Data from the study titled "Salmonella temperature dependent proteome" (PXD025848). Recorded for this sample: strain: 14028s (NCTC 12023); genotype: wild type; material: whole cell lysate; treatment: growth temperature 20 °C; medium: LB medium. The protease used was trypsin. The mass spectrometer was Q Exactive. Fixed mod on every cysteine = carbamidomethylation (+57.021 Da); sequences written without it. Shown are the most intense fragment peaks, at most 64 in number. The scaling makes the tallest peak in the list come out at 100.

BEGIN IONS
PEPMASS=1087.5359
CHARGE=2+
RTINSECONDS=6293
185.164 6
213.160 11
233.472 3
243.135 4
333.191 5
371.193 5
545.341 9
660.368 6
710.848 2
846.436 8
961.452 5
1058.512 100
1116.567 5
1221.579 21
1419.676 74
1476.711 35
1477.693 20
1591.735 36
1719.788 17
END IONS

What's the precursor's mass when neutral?
The value is 2173.057 Da, the product of (m/z − 1.00728) and 2.

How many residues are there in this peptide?
Peptide length = 21 residues.

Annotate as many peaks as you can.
{"333.191": "y3", "545.341": "y5", "660.368": "y6", "846.436": "y8", "961.452": "y9", "1058.512": "y10", "1221.579": "y11", "1419.676": "y13", "1476.711": "y14", "1591.735": "y15", "1719.788": "y17", "213.160": "b2", "1116.567": "b11", "185.164": "a2", "243.135": "internal-LE", "371.193": "internal-LEGA"}

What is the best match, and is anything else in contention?
LVLEGAN(+0.98)GPTYPDADDVLASR
Probability: 0.90